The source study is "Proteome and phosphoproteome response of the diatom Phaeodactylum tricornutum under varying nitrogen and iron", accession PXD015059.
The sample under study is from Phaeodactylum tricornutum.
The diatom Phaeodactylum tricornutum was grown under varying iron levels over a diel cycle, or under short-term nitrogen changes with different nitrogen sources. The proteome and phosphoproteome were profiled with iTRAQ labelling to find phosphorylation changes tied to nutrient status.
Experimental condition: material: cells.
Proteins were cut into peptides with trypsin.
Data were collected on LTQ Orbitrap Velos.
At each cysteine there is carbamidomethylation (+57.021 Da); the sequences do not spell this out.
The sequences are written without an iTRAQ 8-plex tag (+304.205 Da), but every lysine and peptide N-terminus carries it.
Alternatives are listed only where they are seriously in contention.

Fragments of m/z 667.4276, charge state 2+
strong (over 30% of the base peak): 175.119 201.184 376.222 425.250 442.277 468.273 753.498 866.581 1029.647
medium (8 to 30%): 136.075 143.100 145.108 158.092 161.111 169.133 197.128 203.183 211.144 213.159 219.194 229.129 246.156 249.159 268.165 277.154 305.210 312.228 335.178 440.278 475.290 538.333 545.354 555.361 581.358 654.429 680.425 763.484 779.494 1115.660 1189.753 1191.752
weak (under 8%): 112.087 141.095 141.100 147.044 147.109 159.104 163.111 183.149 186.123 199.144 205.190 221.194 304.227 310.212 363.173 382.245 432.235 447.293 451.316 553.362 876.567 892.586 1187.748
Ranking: {"YIVVLPVAR": 0.99}
Mods: only the fixed ones | Theoretical neutral mass: 1332.8436 Da | Intensity explained: 58% | Bond coverage: 7 of 8 | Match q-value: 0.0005 | From protein: Uncharacterized protein (PTTT1_LOCUS5717, A0A8J9SW73) | Protein positions: 51-59 | Order taken from the database: P6-V7
Labelled peaks:
  112.087 R-NH3 immonium
  136.075 Y immonium
  158.092 y1-NH3
  169.133 internal PV-CO
  175.119 y1
  183.149 internal LP-CO
  197.128 internal PV
  199.144 internal VV
  211.144 internal LP
  213.159 internal IV
  229.129 y2-NH3
  246.156 y2
  268.165 internal PVA
  305.210 intact tag
  310.212 internal VLP
  312.228 internal IVV
  425.250 y4-NH3
  440.278 a1
  442.277 y4
  468.273 b1
  538.333 y5-NH3
  553.362 a2
  555.361 y5
  581.358 b2
  654.429 y6
  680.425 b3
  753.498 y7
  779.494 b4
  866.581 y8
  892.586 b5